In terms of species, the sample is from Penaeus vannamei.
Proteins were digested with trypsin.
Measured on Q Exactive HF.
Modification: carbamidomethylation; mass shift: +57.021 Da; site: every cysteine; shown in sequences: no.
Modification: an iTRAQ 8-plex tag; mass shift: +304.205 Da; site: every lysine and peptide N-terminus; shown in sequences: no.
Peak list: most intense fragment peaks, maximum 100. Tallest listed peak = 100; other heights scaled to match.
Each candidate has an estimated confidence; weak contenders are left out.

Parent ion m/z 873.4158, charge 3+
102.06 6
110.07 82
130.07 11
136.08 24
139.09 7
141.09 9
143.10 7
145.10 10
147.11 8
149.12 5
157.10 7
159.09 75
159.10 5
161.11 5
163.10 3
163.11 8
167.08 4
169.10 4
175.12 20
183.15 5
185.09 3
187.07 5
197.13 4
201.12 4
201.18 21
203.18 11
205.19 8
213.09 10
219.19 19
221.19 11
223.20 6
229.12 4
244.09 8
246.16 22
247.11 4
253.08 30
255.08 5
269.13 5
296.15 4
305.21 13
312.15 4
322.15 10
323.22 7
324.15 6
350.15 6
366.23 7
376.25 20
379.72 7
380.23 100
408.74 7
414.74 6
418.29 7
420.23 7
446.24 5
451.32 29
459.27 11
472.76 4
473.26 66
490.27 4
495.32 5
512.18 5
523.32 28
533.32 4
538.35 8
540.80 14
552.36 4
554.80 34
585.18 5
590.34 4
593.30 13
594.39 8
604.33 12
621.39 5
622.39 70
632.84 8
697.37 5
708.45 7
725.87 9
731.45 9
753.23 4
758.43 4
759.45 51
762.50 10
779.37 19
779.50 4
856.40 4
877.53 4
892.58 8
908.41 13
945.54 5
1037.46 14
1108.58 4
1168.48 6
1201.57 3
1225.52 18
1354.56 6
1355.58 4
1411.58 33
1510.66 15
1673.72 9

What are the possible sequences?
AFVHWYVGEGMEEGEFAEAR
Confidence: secure, 99%

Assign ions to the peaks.
m/z 102.06: E immonium
m/z 110.07: H immonium
m/z 136.08: Y immonium
m/z 157.10: internal-VG
m/z 159.09: W immonium
m/z 175.12: y1
m/z 187.07: internal-GE
m/z 244.09: internal-GEG
m/z 246.16: y2
m/z 322.15: internal-WY-CO
m/z 350.15: internal-WY
m/z 376.25: b1
m/z 380.23: b4++
m/z 446.24: y4
m/z 473.26: b5++
m/z 495.32: a2
m/z 523.32: b2
m/z 554.80: b6++
m/z 593.30: y5
m/z 594.39: a3
m/z 604.33: b7++
m/z 622.39: b3
m/z 632.84: b8++
m/z 697.37: b9++
m/z 725.87: b10++
m/z 731.45: a4
m/z 759.45: b4
m/z 779.37: y7
m/z 908.41: y8
m/z 945.54: b5
m/z 1037.46: y9
m/z 1108.58: b6
m/z 1225.52: y11
m/z 1354.56: y12
m/z 1411.58: y13
m/z 1510.66: y14
m/z 1673.72: y15

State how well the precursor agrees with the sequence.
The m/z should be 873.4144 in theory, so the error is +1.6 ppm.

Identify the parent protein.
Tubulin alpha chain (A0A1R7T364), residues 403 to 422.

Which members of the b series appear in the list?
b1, b2, b3, b4, b5, b6, b7, b8, b9 and b10.

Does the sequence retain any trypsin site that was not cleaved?
None present.